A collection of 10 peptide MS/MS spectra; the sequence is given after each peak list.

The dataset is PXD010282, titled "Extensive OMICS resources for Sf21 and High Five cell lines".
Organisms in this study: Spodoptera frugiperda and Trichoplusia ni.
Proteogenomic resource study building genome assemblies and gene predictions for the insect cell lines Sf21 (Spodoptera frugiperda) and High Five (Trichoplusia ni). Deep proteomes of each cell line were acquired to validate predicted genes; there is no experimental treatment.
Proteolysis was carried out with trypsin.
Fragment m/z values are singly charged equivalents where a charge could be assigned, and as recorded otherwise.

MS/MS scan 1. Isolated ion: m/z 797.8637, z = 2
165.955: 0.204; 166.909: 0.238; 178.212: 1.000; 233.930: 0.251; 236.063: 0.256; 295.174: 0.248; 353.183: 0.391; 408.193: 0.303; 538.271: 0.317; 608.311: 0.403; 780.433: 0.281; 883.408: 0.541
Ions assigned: 408.193: y_4 | 608.311: y_6 +SL | 883.408: y_9 +GMS | 353.183: b_3 +[Gln->pyro-Glu]-QLQ | 538.271: b_5 +QG
Proposed peptide: [Gln->pyro-Glu]-QLQQGSSGMSSLM[Oxidation]GGK
Assignment confidence: strong, 90%
Calculated monoisotopic mass: 1593.7127 Da; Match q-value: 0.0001; Source protein: Signal recognition particle 54 kDa protein (LOC113506701, A0A7E5WWW4); Measured neutral mass: 1593.713 Da

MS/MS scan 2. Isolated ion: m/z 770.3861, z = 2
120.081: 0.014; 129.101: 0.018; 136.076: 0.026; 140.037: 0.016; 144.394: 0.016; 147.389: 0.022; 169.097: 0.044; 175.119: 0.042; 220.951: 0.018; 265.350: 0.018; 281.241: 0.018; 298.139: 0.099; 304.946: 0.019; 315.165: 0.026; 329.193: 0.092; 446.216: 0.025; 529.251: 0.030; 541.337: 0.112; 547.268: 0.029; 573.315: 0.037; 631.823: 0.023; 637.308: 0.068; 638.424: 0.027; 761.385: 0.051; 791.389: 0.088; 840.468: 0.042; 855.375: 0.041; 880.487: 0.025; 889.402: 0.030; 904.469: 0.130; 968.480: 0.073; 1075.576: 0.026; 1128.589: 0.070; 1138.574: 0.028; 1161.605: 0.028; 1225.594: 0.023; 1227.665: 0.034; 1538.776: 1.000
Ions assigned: 175.119: y_1 +R | 637.308: y_5 | 855.375: y_7 +AM[Oxidation] | 968.480: y_8 +L | 1138.574: y_10 +GI | 1225.594: y_11 +S | 315.165: b_4 | 573.315: y_5-CH4SO | 791.389: y_7-CH4SO | 904.469: y_8-CH4SO | 1161.605: y_11-CH4SO | 761.385: precursor-H2O++ | 120.081: imm F
Proposed peptide: GSLGSGILAM[Oxidation]PM[Oxidation]AFR
Assignment confidence: strong, 90%
Calculated monoisotopic mass: 1538.7585 Da; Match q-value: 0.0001; Measured neutral mass: 1538.758 Da

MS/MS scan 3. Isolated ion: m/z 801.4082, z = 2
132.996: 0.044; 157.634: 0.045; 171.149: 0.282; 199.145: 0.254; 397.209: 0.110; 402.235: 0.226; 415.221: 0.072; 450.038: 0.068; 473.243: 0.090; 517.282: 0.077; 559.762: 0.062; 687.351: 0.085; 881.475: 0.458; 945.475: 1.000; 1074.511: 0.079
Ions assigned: 402.235: y_4 | 945.475: y_9 | 473.243: y_9++ | 1074.511: y_10 +E | 199.145: b_2 +VV | 415.221: b_4 +ES | 881.475: y_9-CH4SO | 397.209: b_4-H2O | 171.149: a_2
Proposed peptide: VVESLEPGLEM[Oxidation]PSAK
Assignment confidence: strong, 90%
Calculated monoisotopic mass: 1600.8018 Da; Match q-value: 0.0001; Source protein: rRNA biogenesis protein RRP5 (LOC113504910, A0A7E5WR43); Measured neutral mass: 1600.802 Da

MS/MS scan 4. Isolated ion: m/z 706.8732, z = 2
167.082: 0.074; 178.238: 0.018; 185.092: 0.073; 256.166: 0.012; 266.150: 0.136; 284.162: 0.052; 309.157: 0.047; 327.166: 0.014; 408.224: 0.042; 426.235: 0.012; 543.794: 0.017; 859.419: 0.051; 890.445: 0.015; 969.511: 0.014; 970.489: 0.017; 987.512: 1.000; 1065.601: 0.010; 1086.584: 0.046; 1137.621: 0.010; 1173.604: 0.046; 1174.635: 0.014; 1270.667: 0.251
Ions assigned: 987.512: y_8 | 1086.584: y_9 +V | 543.794: y_9++ | 1173.604: y_10 +S | 1270.667: y_11 +P | 327.166: b_4 | 426.235: b_5 +V | 969.511: y_8-H2O | 970.489: y_8-NH3 | 309.157: b_4-H2O | 408.224: b_5-H2O | 167.082: int(PS-H2O) | 185.092: int(PS) | 266.150: int(PSV-H2O) | 284.162: int(PSV)
Proposed peptide: AAPSVPETIRDEK
Assignment confidence: strong, 90%
Calculated monoisotopic mass: 1411.7307 Da; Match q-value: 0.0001; Source protein: Arf-GAP with coiled-coil, ANK repeat and PH domain-containing protein 2 (LOC113498610, A0A7E5W1I1); Measured neutral mass: 1411.732 Da

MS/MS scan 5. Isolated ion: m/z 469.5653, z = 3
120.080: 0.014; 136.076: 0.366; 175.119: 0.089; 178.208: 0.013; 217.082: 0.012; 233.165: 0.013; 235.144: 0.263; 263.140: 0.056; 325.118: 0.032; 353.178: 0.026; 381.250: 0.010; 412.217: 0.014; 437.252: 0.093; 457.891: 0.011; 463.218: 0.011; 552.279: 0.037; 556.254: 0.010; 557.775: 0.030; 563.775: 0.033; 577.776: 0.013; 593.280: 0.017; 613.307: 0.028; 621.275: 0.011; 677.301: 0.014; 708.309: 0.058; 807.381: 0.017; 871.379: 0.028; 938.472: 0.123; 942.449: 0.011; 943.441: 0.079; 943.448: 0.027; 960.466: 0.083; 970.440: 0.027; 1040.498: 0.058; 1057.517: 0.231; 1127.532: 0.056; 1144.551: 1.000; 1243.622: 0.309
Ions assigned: 175.119: y_1 +R | 437.252: y_3 +YV | 552.279: y_4 +D | 960.466: y_7 +HRD | 1057.517: y_8 +P | 353.178: y_8+++ | 1144.551: y_9 +S | 1243.622: y_10 +V | 263.140: b_2 +YV | 970.440: b_8 | 942.449: y_7-H2O | 943.441: y_7-NH3 | 1040.498: y_8-NH3 | 1127.532: y_9-NH3 | 563.775: y_9-H2O++ | 613.307: y_10-H2O++ | 235.144: a_2 | 621.275: int(PHRDD) | 136.076: imm Y
Proposed peptide: YVSPHRDDYVR
Assignment confidence: very strong, 99%
Calculated monoisotopic mass: 1405.6739 Da; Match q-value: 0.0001; Measured neutral mass: 1405.674 Da

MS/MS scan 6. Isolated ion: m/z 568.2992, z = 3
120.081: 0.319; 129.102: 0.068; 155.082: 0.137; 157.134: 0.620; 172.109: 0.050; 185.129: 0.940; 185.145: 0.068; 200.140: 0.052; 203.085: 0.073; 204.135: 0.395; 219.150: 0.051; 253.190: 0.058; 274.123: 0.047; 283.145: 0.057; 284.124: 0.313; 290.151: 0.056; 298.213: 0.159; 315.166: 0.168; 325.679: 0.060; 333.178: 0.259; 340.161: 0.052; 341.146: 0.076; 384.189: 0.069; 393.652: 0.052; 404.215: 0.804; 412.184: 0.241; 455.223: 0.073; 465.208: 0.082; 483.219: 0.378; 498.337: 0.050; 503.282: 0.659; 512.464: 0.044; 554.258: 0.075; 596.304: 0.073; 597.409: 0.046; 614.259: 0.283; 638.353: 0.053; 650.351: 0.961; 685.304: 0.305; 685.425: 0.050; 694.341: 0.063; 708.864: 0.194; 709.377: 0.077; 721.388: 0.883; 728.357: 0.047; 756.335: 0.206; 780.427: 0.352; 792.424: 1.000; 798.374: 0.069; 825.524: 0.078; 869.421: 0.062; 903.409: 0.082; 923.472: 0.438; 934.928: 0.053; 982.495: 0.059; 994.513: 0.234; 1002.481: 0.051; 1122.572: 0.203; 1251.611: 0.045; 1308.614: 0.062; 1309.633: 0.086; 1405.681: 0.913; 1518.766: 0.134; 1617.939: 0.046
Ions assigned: 204.135: y_2 +GK | 333.178: y_3 +E | 404.215: y_4 +A | 503.282: y_5 +V | 650.351: y_6 +F | 325.679: y_6++ | 721.388: y_7 +A | 792.424: y_8 +A | 923.472: y_9 +M | 994.513: y_10 +A | 1122.572: y_12 +GA | 1251.611: y_13 +E | 1308.614: y_14 +G | 1405.681: y_15 +P | 1518.766: y_16 +L | 185.129: b_2 +AL | 298.213: b_3 +L | 638.353: b_7 | 780.427: b_9 +AA | 982.495: b_11 +MA | 129.102: y_1-H2O | 315.166: y_3-H2O | 694.341: y_15-H2O++ | 157.134: a_2 | 155.082: int(PG) | 203.085: int(AM) | 274.123: int(AAM) | 284.124: int(PGE) | 290.151: int(AAF) | 341.146: int(PGEG) | 412.184: int(PGEGA) | 483.219: int(PGEGAA) | 120.081: imm F
Proposed peptide: ALLPGEGAAMAAFVAEGK
Assignment confidence: very strong, 99%
Calculated monoisotopic mass: 1701.8760 Da; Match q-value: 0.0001; Source protein: NKAP family protein CG6066 (LOC113501028, A0A7E5WCC0); Measured neutral mass: 1701.876 Da

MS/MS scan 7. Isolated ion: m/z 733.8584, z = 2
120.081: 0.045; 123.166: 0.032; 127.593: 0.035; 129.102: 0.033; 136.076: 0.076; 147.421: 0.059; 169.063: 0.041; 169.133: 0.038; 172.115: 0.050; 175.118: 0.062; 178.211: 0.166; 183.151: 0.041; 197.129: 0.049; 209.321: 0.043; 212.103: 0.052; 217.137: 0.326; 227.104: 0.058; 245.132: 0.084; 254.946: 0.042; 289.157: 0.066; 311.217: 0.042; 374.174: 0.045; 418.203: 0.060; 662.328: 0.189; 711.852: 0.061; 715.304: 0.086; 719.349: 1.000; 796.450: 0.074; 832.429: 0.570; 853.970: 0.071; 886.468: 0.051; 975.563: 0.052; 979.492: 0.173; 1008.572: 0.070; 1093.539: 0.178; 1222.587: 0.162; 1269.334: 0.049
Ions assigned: 175.118: y_1 +R | 662.328: y_5 | 719.349: y_6 +G | 832.429: y_7 +I | 979.492: y_8 +F | 1093.539: y_9 +N | 1222.587: y_10 +E | 245.132: b_2 +ML | 374.174: b_3 +E | 217.137: a_2 | 227.104: int(PE) | 120.081: imm F
Proposed peptide: MLENFIGPENFR
Assignment confidence: very strong, 99%
Calculated monoisotopic mass: 1465.7024 Da; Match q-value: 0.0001; Source protein: Aminopeptidase (LOC113497103, A0A7E5VVH8); Measured neutral mass: 1465.702 Da

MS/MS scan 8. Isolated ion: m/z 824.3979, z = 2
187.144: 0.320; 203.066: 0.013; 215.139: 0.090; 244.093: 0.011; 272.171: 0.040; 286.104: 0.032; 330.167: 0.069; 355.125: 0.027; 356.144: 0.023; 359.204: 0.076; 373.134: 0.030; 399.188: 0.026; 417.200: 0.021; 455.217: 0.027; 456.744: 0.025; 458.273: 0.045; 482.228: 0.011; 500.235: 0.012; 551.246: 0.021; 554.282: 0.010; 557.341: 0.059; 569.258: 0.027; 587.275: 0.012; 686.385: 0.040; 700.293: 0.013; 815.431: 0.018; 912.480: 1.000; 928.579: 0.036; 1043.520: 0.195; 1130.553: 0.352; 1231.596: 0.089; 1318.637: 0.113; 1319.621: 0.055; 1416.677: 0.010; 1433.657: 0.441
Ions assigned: 272.171: y_2 +PR | 359.204: y_3 +S | 458.273: y_4 +V | 557.341: y_5 +V | 686.385: y_6 +E | 815.431: y_7 +E | 912.480: y_8 +P | 456.744: y_8++ | 1043.520: y_9 +M | 1130.553: y_10 +S | 1231.596: y_11 +T | 1318.637: y_12 +S | 1433.657: y_13 +D | 215.139: b_2 +TI | 330.167: b_3 +D | 417.200: b_4 +S | 399.188: b_4-H2O | 500.235: b_5-H2O | 587.275: b_6-H2O | 187.144: a_2 | 203.066: int(DS) | 356.144: int(PEE) | 455.217: int(PEEV) | 554.282: int(PEEVV)
Proposed peptide: TIDSTSMPEEVVSPR
Assignment confidence: very strong, 99%
Calculated monoisotopic mass: 1646.7822 Da; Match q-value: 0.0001; Measured neutral mass: 1646.781 Da

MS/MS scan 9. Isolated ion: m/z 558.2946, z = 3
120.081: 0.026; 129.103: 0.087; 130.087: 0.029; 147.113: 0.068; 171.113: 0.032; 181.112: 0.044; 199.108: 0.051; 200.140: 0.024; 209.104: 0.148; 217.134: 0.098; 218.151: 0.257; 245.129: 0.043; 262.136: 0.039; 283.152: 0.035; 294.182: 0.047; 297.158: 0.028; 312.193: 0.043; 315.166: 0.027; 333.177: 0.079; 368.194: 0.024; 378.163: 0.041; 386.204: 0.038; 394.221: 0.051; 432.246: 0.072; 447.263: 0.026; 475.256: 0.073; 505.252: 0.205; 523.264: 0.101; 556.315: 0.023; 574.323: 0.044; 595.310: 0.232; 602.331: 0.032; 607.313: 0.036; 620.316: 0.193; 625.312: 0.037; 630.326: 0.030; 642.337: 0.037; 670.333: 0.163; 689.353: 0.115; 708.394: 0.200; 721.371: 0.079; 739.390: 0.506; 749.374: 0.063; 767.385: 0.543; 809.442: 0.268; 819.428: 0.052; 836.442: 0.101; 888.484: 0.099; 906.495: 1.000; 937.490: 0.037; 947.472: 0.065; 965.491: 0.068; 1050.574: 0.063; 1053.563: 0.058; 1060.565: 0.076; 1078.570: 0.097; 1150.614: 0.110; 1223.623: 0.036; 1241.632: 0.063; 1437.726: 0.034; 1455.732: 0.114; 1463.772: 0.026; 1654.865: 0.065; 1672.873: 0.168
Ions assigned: 147.113: y_1 +K | 218.151: y_2 +A | 333.177: y_3 +D | 432.246: y_4 +V | 595.310: y_5 +Y | 708.394: y_6 +I | 809.442: y_7 +T | 906.495: y_8 +P | 1053.563: y_9 +F | 1150.614: y_10 +P | 209.104: b_2 +HA | 394.221: b_4 +GK | 523.264: b_5 +E | 262.136: b_5++ | 620.316: b_6 +P | 767.385: b_7 +F | 965.491: b_9 +PT | 1078.570: b_10 +I | 1241.632: b_11 +Y | 1455.732: b_13 +VD | 129.103: y_1-H2O | 130.087: y_1-NH3 | 200.140: y_2-H2O | 315.166: y_3-H2O | 888.484: y_8-H2O | 505.252: b_5-H2O | 749.374: b_7-H2O | 947.472: b_9-H2O | 1060.565: b_10-H2O | 1223.623: b_11-H2O | 1437.726: b_13-H2O | 739.390: a_7 | 937.490: a_9 | 1050.574: a_10 | 1672.873: precursor | 171.113: int(PT-CO) | 199.108: int(PT) | 217.134: int(PF-CO) | 245.129: int(PF) | 294.182: int(PTI-H2O) | 312.193: int(PTI) | 386.204: int(AGKE) | 475.256: int(PTIY) | 556.315: int(PFPTI) | 574.323: int(PTIYV) | 689.353: int(PTIYVD) | 120.081: imm F
Proposed peptide: HAGKEPFPTIYVDAK
Assignment confidence: very strong, 99%
Calculated monoisotopic mass: 1671.8621 Da; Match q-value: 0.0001; Measured neutral mass: 1671.862 Da

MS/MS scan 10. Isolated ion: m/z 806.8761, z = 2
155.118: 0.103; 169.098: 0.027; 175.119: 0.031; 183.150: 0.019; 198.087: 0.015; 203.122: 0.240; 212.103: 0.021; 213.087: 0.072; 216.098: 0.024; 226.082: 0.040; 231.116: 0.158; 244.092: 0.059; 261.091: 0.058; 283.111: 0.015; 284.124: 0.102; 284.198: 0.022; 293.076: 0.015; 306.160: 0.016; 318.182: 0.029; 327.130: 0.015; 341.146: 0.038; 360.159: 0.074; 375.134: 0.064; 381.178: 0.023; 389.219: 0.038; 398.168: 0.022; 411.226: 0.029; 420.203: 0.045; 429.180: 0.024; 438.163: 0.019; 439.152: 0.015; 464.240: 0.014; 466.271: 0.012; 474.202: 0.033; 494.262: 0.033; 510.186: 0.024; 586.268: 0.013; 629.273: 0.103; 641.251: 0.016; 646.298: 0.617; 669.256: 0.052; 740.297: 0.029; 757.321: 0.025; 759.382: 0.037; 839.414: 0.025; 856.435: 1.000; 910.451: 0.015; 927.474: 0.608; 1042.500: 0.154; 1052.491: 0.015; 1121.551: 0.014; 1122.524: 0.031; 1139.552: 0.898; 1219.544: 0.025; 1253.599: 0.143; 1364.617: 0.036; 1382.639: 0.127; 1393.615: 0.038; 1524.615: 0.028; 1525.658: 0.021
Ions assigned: 175.119: y_1 +R | 306.160: y_2 +M | 420.203: y_3 +N | 646.298: y_5 +PE | 759.382: y_6 +I | 856.435: y_7 +P | 927.474: y_8 +A | 464.240: y_8++ | 1042.500: y_9 +D | 1139.552: y_10 +P | 1253.599: y_11 +N | 1382.639: y_12 +E | 231.116: b_2 +VM | 360.159: b_3 +E | 474.202: b_4 +N | 757.321: b_7 +PDA | 629.273: y_5-NH3 | 839.414: y_7-NH3 | 910.451: y_8-NH3 | 1121.551: y_10-H2O | 1122.524: y_10-NH3 | 1364.617: y_12-H2O | 669.256: b_6-NH3 | 740.297: b_7-NH3 | 203.122: a_2 | 169.098: int(AP) | 212.103: int(NP) | 213.087: int(PD) | 216.098: int(EN-CO) | 226.082: int(EN-H2O) | 244.092: int(EN) | 261.091: int(ME) | 284.124: int(PDA) | 327.130: int(NPD) | 341.146: int(ENP) | 375.134: int(MEN) | 381.178: int(PDAP) | 398.168: int(NPDA) | 494.262: int(PDAPI)
Proposed peptide: VMENPDAPIPENMR
Assignment confidence: very strong, 99%
Calculated monoisotopic mass: 1611.7385 Da; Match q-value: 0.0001; Source protein: Transcription elongation factor SPT6 (LOC113502227, A0A7E5WFP0); Measured neutral mass: 1611.738 Da